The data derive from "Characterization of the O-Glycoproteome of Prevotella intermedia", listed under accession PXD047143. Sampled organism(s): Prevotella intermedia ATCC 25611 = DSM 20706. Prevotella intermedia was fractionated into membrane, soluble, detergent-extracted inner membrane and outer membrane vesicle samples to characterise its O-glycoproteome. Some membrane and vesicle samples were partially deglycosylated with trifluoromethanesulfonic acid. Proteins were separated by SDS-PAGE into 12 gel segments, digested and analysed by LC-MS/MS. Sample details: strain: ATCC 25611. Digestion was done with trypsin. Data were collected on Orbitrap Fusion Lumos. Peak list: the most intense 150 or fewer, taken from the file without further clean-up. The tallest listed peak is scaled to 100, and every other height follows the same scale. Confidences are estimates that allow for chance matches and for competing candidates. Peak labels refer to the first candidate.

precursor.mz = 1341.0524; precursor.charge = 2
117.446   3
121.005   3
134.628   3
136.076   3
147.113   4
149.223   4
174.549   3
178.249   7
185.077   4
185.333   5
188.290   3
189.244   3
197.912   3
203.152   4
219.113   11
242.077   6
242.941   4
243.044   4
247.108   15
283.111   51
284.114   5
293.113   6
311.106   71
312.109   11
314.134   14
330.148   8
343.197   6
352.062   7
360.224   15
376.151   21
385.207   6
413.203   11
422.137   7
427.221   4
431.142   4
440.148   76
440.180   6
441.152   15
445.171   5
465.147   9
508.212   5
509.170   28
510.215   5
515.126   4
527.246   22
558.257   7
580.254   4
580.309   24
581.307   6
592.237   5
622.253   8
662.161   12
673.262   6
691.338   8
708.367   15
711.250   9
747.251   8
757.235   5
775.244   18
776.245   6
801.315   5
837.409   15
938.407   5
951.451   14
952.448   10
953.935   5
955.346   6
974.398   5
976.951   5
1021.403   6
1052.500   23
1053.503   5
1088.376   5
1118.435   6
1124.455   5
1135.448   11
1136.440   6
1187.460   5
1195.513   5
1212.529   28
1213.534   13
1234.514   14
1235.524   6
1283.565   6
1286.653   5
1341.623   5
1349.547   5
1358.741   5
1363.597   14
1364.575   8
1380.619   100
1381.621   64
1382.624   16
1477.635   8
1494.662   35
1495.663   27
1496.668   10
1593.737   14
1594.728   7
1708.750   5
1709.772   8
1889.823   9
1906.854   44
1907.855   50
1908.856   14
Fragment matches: 147.113 = y1; 360.224 = y3; 580.309 = y5; 708.367 = y6; 837.409 = y7; 951.451 = y8; 1052.500 = y9; 1212.529 = y10; 1283.565 = y11; 1380.619 = y12; 1494.662 = y13; 1593.737 = y14; 1708.750 = y15; 1906.854 = y17; 953.935 = y17^2+; 311.106 = b2; 440.148 = b3; 662.161 = b4; 775.244 = b5; 1088.376 = b8; 343.197 = y3-NH3; 691.338 = y6-NH3; 1195.513 = y10-NH3; 1363.597 = y12-NH3; 1477.635 = y13-NH3; 1889.823 = y17-NH3; 247.108 = b2-CH4SO; 376.151 = b3-CH4SO; 422.137 = b3-H2O; 711.250 = b5-CH4SO; 757.235 = b5-H2O; 283.111 = a2; 747.251 = a5; 293.113 = int(YE); 314.134 = int(PTD); 352.062 = int(EC(cys)); 413.203 = int(PTDV); 427.221 = int(LPTD); 465.147 = int(EC(cys)L); 515.126 = int(YEC(cys)); 527.246 = int(PTDVN); 673.262 = int(PAC(cam)TNE); 136.076 = imm(Y); 284.114 = a2 iso1; 312.109 = b2 iso1; 441.152 = b3 iso1; 581.307 = y5 iso1; 776.245 = b5 iso1; 952.448 = y8 iso1; 1053.503 = y9 iso1; 1213.534 = y10 iso1; 1381.621 = y12 iso1; 1382.624 = y12 iso2; 1495.663 = y13 iso1; 1496.668 = y13 iso2; 1594.728 = y14 iso1; 1907.855 = y17 iso1; 1908.856 = y17 iso2
Proposed peptide: M(ox)YEC(cys)LPTDVNPAC(cam)TNEQGYNVK (probable, 90%)
Modifications: oxidation on M1, cysteinylation on C4 and carbamidomethylation on C13
Chemical formula: C110H169N29O41S4
Monoisotopic mass: 2680.0914 Da
Error: -0.4 ppm
Matched intensity: 79%
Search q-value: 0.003
Order not shown by the fragments: M1-Y2, P6-T7, G18-Y19, N20-V21